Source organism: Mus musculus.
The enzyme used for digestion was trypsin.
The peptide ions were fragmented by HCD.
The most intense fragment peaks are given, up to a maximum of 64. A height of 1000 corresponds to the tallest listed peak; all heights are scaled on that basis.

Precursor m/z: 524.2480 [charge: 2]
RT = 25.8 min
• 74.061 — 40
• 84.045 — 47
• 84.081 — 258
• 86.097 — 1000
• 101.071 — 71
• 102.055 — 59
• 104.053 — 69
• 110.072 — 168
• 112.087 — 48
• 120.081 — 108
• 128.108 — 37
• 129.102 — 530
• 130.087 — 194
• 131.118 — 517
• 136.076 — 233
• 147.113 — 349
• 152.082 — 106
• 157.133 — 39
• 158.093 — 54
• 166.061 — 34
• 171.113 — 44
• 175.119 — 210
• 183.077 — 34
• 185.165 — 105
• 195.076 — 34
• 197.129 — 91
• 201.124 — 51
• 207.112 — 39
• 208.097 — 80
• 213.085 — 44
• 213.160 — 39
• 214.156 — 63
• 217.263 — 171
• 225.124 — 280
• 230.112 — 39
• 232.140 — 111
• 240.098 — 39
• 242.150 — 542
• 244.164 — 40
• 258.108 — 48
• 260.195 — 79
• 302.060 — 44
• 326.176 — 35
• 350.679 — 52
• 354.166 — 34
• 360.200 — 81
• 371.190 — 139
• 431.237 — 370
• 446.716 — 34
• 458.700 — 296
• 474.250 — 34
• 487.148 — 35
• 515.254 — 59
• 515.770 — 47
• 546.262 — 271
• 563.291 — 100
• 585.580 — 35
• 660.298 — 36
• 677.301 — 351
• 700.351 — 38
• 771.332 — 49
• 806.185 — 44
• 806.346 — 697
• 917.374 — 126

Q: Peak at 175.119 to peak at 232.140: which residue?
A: The gap is 57.021, which matches glycine (G), residue mass 57.021.

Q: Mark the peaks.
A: 175.119 y1 +R; 232.140 y2 +G; 360.200 y3 +Q; 431.237 y4 +A; 546.262 y5 +D; 677.301 y6 +M; 806.346 y7 +E; 242.150 b2 +LQ; 371.190 b3 +E; 158.093 y1-NH3; 917.374 y8-NH3; 458.700 y8-H2O²⁺; 225.124 b2-NH3; 354.166 b3-NH3; 214.156 a2; 230.112 internal QE-CO; 240.098 internal QE-H2O; 258.108 internal QE; 84.045 imm. E-H2O; 86.097 imm. L/I; 101.071 imm. Q; 102.055 imm. E; 104.053 imm. M; 112.087 imm. R-NH3

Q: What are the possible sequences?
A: {"LQEMDAQGR": "99%"}

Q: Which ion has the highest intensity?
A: The peak at m/z 86.097 is the ion imm. L/I, which here means the immonium ion of leucine or isoleucine.

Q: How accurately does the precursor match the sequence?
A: Calculation gives m/z 524.2480, hence an error of 0.0 ppm.

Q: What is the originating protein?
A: Epidermal growth factor receptor kinase substrate 8-like protein 3 (Eps8l3, Q91WL0), residues 54 to 62.